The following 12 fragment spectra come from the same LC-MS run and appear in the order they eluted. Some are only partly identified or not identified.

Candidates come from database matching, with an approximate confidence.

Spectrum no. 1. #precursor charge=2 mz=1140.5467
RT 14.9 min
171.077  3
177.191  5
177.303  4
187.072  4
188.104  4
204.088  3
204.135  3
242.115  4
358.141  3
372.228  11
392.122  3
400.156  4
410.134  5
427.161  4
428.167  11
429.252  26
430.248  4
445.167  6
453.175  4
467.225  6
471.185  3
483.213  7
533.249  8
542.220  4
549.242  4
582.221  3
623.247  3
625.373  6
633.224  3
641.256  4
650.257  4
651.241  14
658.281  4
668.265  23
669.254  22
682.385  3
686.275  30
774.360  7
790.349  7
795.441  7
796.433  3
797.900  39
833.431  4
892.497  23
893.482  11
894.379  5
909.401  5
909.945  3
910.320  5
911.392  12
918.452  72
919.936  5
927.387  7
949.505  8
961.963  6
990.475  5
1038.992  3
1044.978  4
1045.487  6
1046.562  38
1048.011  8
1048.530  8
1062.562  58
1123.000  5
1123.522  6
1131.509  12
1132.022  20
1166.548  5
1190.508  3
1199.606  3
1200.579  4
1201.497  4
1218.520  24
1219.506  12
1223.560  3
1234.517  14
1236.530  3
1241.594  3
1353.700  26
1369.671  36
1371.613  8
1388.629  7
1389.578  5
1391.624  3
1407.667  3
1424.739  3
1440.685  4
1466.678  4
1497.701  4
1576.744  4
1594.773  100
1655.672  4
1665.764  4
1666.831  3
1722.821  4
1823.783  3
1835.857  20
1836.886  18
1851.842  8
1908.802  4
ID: GENGSP(+15.99)GAP(+15.99)GAPGHP(+15.99)GPP(+15.99)GPVGPAGK (prob. 0.50); or GENGSP(+15.99)GAPGAP(+15.99)GHP(+15.99)GPP(+15.99)GPVGPAGK (prob. 0.10); or anything else (prob. 0.40)
Fragment annotation (best match): {"int(P(+15.99)G)": 171.077, "b2+": 187.072, "y2+": 204.135, "int(P(+15.99)GA)": 242.115, "b4+": 358.141, "y4+": 372.228, "b5-H2O+": 427.161, "y5+": 429.252, "b5+": 445.167, "int(P(+15.99)GAPGH)": 533.249, "y7+": 625.373, "a8+": 658.281, "b8-H2O+": 668.265, "b8-NH3+": 669.254, "y8+": 682.385, "b8+": 686.275, "y9+": 795.441, "y18++": 797.900, "y19++": 833.431, "y10+": 892.497, "y21-NH3++": 909.945, "y21++": 918.452, "b11+": 927.387, "y11+": 949.505, "y22++": 961.963, "y23++": 990.475, "b24++": 1038.992, "y12+": 1062.562, "precursor-H2O++": 1131.509, "precursor-NH3++": 1132.022, "y13+": 1199.606, "b14-NH3+": 1201.497, "b14+": 1218.520, "y15+": 1353.700, "y16+": 1424.739, "y18+": 1594.773, "b19+": 1655.672, "b21+": 1851.842}

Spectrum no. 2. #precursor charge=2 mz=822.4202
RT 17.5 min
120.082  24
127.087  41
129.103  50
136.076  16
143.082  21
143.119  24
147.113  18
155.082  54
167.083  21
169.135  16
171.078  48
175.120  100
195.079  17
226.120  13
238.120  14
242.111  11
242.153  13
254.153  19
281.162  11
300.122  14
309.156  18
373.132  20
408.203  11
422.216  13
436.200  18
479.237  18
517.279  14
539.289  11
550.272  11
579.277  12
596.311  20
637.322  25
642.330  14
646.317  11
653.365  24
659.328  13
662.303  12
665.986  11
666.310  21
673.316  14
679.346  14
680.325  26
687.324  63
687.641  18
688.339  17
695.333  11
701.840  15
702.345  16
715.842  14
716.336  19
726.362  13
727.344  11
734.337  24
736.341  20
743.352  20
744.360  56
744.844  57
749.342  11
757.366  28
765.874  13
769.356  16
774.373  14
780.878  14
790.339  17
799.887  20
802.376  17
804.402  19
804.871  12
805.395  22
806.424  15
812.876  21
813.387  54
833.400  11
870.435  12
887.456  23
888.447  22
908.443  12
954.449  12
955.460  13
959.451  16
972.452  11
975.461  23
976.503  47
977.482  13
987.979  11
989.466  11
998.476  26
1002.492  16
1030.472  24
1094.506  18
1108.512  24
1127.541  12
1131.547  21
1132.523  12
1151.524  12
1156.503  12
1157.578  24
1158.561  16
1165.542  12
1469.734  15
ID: LQEK(+14.02)EDLQELNDR (prob. 0.85); or anything else (prob. 0.15)
Theoretical neutral mass: 1642.8162 Da; Backbone bonds with an ion: 10 of 12
Fragment annotation: {"y1+": 175.120, "b2+": 242.153, "y4+": 517.279, "y10++": 637.322, "y5+": 646.317, "y11++": 701.840, "y11++ iso1": 702.345, "b12-H2O++": 726.362, "b6+": 757.366, "y12++": 765.874, "y6+": 774.373, "y7-NH3+": 870.435, "y7+": 887.456, "y8+": 1002.492, "b9+": 1127.541, "y9+": 1131.547, "b12+": 1469.734}

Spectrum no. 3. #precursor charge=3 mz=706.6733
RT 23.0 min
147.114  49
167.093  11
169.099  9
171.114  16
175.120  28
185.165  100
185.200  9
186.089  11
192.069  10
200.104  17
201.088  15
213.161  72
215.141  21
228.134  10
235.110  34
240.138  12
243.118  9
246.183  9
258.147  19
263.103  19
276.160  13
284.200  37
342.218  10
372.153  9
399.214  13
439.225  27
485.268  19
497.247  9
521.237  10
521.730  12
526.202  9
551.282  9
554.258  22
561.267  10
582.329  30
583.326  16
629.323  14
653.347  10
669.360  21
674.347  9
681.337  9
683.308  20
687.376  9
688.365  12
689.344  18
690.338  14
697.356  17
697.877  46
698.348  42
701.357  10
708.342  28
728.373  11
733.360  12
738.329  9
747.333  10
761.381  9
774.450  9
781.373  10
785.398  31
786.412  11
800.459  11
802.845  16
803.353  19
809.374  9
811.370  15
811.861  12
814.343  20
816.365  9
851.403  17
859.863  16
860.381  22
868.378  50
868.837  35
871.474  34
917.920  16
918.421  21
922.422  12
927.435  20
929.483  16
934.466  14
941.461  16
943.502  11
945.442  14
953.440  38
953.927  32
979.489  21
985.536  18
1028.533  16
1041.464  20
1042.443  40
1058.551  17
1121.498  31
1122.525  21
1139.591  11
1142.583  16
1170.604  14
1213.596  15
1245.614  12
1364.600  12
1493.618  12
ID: VLAVNQENEH(+57.02)LMEDYEK (prob. 0.75); or anything else (prob. 0.25)
Fragment annotation: {"y1+": 147.114, "a2+": 185.165, "b2+": 213.161, "y2-H2O+": 258.147, "y2+": 276.160, "b3+": 284.200, "int(NQE)": 372.153, "y3+": 439.225, "y4+": 554.258, "y8++": 561.267, "y5+": 683.308, "y11-H2O++": 738.329, "y11++": 747.333, "y12-NH3++": 802.845, "y12-NH3++ iso1": 803.353, "y6+": 814.343, "y13-NH3++": 859.863, "y13++": 868.378, "y14++": 917.920, "y14++ iso1": 918.421, "y7+": 927.435, "y15++": 953.440, "b9-H2O+": 979.489, "y8+": 1121.498, "y10+": 1364.600, "y11+": 1493.618}

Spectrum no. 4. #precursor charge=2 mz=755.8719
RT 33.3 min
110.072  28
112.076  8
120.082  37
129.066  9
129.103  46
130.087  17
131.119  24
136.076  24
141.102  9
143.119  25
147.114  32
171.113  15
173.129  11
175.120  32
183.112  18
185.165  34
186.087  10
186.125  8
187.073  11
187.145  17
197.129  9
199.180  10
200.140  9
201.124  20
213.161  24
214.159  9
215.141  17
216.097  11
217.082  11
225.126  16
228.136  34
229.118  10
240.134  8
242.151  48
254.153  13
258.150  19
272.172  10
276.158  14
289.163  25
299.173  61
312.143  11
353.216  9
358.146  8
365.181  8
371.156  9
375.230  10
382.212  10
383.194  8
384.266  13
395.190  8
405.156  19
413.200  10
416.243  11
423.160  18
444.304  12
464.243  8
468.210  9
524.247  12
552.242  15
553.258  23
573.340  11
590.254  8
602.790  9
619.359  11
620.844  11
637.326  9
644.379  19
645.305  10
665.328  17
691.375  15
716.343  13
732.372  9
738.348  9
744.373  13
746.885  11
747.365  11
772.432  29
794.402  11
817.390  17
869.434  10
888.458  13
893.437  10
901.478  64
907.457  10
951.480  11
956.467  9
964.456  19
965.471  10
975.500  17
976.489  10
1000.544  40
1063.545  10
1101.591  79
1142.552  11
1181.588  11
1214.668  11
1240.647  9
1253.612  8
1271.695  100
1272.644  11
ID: none found

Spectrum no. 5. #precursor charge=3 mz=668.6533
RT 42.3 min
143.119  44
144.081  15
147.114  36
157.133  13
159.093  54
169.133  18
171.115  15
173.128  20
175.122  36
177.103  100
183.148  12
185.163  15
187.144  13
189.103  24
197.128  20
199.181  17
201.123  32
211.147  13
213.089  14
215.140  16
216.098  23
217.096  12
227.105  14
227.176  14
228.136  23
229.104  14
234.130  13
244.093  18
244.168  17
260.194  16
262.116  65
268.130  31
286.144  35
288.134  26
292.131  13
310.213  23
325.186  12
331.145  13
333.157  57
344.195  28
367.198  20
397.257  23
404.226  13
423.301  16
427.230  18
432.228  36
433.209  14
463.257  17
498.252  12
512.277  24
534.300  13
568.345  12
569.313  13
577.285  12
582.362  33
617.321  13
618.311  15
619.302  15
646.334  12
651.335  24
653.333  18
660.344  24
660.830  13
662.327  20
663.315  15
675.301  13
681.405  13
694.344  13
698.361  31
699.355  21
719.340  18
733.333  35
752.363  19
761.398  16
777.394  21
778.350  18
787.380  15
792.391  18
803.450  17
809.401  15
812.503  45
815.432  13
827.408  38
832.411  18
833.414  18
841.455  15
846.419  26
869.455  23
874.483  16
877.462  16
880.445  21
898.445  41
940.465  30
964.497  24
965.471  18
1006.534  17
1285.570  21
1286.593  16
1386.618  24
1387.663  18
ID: (+57.02)-FGAVWTGDNTAEWDHLK (prob. 0.75); or anything else (prob. 0.25)
Fragment annotation: {"y1+": 147.114, "imm(W)": 159.093, "a1+": 177.103, "int(GAV)": 228.136, "y2+": 260.194, "b2+": 262.116, "b3+": 333.157, "y3+": 397.257, "b4+": 432.228, "y4+": 512.277, "b5+": 618.311, "y5+": 698.361, "b6+": 719.340, "y13-NH3++": 778.350, "y6-H2O+": 809.401, "y6+": 827.408, "y7-H2O+": 880.445, "y7+": 898.445, "y11+": 1285.570, "y12+": 1386.618}

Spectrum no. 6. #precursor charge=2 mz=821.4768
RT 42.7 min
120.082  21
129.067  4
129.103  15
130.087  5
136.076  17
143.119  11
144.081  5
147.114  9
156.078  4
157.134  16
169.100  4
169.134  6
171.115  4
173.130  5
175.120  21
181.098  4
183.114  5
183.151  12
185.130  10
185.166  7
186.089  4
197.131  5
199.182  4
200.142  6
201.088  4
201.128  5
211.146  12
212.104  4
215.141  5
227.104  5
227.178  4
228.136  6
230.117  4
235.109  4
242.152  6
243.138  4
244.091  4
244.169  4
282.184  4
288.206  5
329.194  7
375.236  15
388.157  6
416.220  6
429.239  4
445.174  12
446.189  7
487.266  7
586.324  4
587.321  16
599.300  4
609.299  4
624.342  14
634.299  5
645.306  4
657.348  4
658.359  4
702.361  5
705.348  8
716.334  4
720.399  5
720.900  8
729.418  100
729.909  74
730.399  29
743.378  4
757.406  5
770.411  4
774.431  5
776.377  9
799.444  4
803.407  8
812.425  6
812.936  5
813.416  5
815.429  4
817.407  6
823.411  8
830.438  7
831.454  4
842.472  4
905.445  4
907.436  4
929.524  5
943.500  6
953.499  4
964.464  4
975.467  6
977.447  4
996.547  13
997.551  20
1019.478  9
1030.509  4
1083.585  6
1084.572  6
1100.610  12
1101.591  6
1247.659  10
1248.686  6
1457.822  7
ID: AIPLFGNSLK(+14.02)PDSLR (prob. 0.60); or anything else (prob. 0.40)
Fragment annotation: {"imm(F)": 120.082, "a2+": 157.134, "y1+": 175.120, "b2+": 185.130, "b3+": 282.184, "y2+": 288.206, "y3+": 375.236, "y5+": 587.321, "y11++": 624.342, "y13-H2O++": 720.399, "y13-NH3++": 720.900, "y6+": 729.418, "y8+": 929.524, "y10-NH3+": 1083.585, "y10+": 1100.610, "y11+": 1247.659, "y13+": 1457.822}

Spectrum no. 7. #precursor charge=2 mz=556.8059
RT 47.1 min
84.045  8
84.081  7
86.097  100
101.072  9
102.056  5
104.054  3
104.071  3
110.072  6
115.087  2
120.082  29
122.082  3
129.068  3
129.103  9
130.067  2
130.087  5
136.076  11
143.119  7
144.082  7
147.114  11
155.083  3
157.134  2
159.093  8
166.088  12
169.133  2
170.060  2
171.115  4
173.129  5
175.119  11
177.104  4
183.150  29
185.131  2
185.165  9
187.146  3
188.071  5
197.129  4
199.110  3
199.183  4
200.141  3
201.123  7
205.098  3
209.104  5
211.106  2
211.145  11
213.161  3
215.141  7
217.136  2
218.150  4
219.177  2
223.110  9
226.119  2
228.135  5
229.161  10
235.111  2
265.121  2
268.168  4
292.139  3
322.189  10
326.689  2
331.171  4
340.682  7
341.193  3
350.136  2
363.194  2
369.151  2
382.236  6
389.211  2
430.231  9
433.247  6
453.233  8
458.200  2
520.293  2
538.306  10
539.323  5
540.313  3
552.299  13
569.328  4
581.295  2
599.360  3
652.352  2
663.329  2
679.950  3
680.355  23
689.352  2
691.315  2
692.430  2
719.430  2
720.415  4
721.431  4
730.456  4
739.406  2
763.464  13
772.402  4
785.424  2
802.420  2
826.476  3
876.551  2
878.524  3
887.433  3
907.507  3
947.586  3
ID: AHLMVQPLGF (prob. 0.99)
Theoretical neutral mass: 1111.5848 Da; Backbone bonds with an ion: 8 of 9
Fragment annotation: {"imm(Q-NH3)": 84.045, "imm(L/I)": 86.097, "imm(Q)": 101.072, "imm(M)": 104.054, "imm(H)": 110.072, "imm(F)": 120.082, "y1+": 166.088, "y2-H2O+": 205.098, "b2+": 209.104, "y2+": 223.110, "int(PLG)": 268.168, "b3+": 322.189, "b6++": 340.682, "b7++": 389.211, "y4+": 433.247, "b4+": 453.233, "b5+": 552.299, "b6-NH3+": 663.329, "b6+": 680.355}

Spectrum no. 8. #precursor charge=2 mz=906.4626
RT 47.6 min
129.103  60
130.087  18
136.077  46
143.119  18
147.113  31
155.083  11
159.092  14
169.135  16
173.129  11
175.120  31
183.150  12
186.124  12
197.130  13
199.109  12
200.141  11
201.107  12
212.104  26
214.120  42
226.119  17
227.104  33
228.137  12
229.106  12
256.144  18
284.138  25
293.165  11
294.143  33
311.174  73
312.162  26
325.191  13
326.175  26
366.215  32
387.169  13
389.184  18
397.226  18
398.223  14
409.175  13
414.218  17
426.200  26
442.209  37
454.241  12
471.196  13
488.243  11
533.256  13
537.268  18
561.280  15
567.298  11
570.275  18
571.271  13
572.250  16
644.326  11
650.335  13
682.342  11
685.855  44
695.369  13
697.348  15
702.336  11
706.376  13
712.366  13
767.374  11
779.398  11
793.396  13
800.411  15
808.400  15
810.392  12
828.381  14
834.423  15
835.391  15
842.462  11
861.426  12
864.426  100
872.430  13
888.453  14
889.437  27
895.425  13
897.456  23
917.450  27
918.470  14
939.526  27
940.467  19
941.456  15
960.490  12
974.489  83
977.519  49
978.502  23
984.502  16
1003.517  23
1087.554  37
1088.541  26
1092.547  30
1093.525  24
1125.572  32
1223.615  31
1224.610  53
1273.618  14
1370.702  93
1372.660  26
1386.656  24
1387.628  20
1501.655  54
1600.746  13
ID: (+57.02)-VGPMPWLGPQTDESIK (prob. 0.75); or anything else (prob. 0.25)
Fragment annotation: {"a1+": 129.103, "y1-NH3+": 130.087, "y1+": 147.113, "imm(W)": 159.092, "a2+": 186.124, "b2+": 214.120, "b3-H2O+": 293.165, "b3+": 311.174, "int(PWL)": 397.226, "a4+": 414.218, "b4+": 442.209, "int(PMPWLG)": 682.342, "y12++": 685.855, "precursor-H2O++": 897.456, "y8+": 917.450, "y9+": 974.489, "y10+": 1087.554, "y11+": 1273.618, "y12+": 1370.702}

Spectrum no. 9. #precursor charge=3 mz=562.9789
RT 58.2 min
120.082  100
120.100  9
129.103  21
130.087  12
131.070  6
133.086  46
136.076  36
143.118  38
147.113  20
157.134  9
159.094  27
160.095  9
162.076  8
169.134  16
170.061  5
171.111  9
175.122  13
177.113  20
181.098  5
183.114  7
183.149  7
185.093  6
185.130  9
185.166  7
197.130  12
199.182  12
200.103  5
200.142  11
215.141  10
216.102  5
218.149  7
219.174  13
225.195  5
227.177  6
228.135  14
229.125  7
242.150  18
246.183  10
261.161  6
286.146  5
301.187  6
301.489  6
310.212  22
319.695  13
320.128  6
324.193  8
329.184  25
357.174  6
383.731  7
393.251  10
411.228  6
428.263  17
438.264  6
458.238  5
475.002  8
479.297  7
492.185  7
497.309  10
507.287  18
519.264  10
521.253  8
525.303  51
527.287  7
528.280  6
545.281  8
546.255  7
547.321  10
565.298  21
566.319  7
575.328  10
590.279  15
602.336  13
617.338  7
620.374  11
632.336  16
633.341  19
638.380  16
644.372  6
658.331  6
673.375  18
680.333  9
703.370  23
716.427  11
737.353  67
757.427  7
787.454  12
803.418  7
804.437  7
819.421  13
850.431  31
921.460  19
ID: (+57.02)-LGTPVLQALGDGDFVK (prob. 0.85); or anything else (prob. 0.15)
Theoretical neutral mass: 1685.8988 Da; Backbone bonds with an ion: 13 of 15
Fragment annotation: {"imm(F)": 120.082, "y1-H2O+": 129.103, "y1-NH3+": 130.087, "a1+": 143.118, "y1+": 147.113, "int(AL-CO)": 157.134, "b1+": 171.111, "int(AL)": 185.130, "y3++": 197.130, "int(QA)": 200.103, "a2+": 200.142, "b2+": 228.135, "int(LQ)": 242.150, "y2+": 246.183, "a3+": 301.187, "int(PVL)": 310.212, "b3+": 329.184, "y3+": 393.251, "a5+": 497.309, "b5-H2O+": 507.287, "b5+": 525.303, "y5+": 565.298, "b6-H2O+": 620.374, "b6+": 638.380, "y6+": 680.333, "y7+": 737.353, "y8+": 850.431, "y9+": 921.460}

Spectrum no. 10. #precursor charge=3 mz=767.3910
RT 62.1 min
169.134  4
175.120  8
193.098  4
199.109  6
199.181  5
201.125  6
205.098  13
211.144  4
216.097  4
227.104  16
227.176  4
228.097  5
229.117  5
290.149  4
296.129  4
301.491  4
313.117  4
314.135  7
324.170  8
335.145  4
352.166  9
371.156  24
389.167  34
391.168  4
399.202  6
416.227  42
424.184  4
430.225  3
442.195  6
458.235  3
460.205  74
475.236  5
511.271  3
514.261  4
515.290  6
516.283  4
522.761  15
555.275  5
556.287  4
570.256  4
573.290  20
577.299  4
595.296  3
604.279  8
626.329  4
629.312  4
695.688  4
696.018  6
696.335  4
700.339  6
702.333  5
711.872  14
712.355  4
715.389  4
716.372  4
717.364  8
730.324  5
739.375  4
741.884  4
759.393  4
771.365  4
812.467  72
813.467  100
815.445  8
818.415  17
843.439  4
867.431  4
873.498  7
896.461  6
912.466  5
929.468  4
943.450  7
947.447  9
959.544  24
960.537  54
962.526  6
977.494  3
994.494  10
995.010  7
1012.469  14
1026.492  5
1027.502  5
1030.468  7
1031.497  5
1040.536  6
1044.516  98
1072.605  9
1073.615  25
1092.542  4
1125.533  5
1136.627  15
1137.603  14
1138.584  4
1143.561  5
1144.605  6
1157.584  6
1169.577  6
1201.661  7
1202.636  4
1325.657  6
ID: LQNC(+57.02)LAGGESLLPETLENWR (prob. 0.99)
Theoretical neutral mass: 2299.1267 Da; Backbone bonds with an ion: 11 of 19
Fragment annotation: {"y1+": 175.120, "y3+": 475.236, "y8++": 522.761, "y4+": 604.279, "b5+": 629.312, "b6+": 700.339, "y5+": 717.364, "y6+": 818.415, "y7+": 947.447, "b10-H2O+": 1012.469, "y8-H2O+": 1026.492, "y8-NH3+": 1027.502, "b10+": 1030.468, "y8+": 1044.516, "b11-H2O+": 1125.533, "b11+": 1143.561, "y9+": 1157.584}

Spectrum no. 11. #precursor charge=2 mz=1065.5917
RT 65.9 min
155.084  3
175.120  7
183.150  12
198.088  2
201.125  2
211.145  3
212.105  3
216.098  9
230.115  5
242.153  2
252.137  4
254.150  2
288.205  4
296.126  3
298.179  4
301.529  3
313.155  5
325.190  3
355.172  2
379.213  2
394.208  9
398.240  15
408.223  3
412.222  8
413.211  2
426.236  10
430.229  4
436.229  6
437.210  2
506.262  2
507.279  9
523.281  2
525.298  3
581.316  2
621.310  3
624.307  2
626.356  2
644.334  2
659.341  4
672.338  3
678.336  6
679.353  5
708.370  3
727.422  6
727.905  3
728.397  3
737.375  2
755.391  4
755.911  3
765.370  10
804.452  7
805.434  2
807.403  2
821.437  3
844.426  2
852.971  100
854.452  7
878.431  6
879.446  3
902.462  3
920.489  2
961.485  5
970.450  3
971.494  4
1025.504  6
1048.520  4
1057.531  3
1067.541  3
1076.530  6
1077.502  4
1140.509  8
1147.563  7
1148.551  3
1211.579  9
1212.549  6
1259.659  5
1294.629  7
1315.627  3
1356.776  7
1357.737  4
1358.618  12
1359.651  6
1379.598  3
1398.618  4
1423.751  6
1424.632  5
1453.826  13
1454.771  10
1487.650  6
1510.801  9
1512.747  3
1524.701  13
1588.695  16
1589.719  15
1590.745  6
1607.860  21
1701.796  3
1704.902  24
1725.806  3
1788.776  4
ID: (+57.02)-TGPLPPGPPPEIVIYQELR (prob. 0.70); or anything else (prob. 0.30)
Fragment annotation: {"y1+": 175.120, "b2-H2O+": 198.088, "b2+": 216.098, "int(PPG)": 252.137, "y2+": 288.205, "b3+": 313.155, "a4+": 398.240, "b4-H2O+": 408.223, "b4+": 426.236, "b5+": 523.281, "b7-H2O+": 659.341, "y5+": 708.370, "y13++": 755.911, "y14++": 804.452, "y6+": 821.437, "y15++": 852.971, "y11+": 1356.776, "y12+": 1453.826, "y13+": 1510.801, "y14+": 1607.860, "y15+": 1704.902}

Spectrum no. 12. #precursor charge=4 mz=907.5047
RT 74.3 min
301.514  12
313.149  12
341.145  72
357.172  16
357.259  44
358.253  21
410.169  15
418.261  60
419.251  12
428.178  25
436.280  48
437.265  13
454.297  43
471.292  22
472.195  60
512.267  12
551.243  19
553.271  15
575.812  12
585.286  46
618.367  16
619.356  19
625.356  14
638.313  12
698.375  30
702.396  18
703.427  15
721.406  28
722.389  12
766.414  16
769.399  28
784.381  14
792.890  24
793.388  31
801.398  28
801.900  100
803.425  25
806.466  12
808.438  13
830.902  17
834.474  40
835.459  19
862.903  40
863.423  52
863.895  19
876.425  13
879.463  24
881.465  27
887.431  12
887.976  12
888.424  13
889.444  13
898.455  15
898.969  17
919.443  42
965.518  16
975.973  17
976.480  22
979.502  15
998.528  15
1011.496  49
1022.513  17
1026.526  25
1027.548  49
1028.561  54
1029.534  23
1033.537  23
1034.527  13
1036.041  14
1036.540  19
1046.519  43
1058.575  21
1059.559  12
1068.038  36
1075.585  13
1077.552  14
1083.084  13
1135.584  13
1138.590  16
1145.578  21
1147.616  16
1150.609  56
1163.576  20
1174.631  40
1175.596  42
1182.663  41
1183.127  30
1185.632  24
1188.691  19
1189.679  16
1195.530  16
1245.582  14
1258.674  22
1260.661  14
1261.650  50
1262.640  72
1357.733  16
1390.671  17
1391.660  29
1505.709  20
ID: HVTVIGGGLMGAGIAQVAAATGHTVVLVDQTE(+14.02)DILAK (prob. 0.20); or HVTVIGGGLMGAGIAQVAAATGHTVVLVDQTED(+14.02)ILAK (prob. 0.15); or anything else (prob. 0.65)
Fragment annotation (best match): {"b13++": 575.812, "y6+": 702.396, "b8+": 721.406, "y21+++": 722.389, "b18-NH3++": 808.438, "b9+": 834.474, "b20-NH3++": 879.463, "b20++": 887.976, "b10+": 965.518, "b23-H2O++": 1026.526, "y20++": 1033.537, "y9+": 1046.519, "b12-H2O+": 1075.585, "b24-NH3++": 1077.552, "y21++": 1083.084, "b25++": 1135.584, "y22-NH3++": 1138.590, "y10+": 1145.578, "b13+": 1150.609, "y11+": 1258.674, "y12+": 1357.733}

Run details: The biological material was derived from Homo sapiens. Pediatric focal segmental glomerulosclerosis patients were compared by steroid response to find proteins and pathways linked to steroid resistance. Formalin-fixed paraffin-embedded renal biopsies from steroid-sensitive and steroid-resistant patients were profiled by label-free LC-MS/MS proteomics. Recorded for this sample: material: kidney biopsy, formalin-fixed paraffin-embedded; clinical group: focal segmental glomerulosclerosis (children). Enzymatic digestion was performed using trypsin. Fragmentation was carried out by HCD, with Q Exactive HF as the instrument.